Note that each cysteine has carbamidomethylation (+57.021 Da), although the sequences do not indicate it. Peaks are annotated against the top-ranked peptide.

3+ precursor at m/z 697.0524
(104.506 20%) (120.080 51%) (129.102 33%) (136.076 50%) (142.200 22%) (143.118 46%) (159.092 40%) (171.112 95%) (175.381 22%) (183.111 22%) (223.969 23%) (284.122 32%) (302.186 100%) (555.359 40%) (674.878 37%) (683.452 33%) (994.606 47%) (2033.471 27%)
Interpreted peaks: 555.359 y_5; 683.452 y_6; 994.606 y_9; 674.878 y_13(2+); 171.112 b_2; 143.118 a_2; 284.122 DPA internal; 159.092 immonium W
Interpretation: AVIGWVDPADAPVDKPGLLR (prob. 90%)
Mods: none; Chemical formula: C96H153N25O27; Monoisotopic mass: 2088.1368 Da; Error: -0.7 ppm; Matched intensity: 50%; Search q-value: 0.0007; From protein: Uncharacterized protein (PTTT1_LOCUS39300, A0A8J9SEX7); Position in protein: 97-116; Organism: Phaeodactylum tricornutum; Neutral mass: 2088.135 Da

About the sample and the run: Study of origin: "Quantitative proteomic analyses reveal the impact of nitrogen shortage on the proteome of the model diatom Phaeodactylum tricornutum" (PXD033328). The origin of the sample is Phaeodactylum tricornutum. Recorded for this sample: strain: Pt1 CCMP2561; material: cells; time: 7 days. The proteins were cleaved with trypsin. Measured on Q Exactive HF (HCD).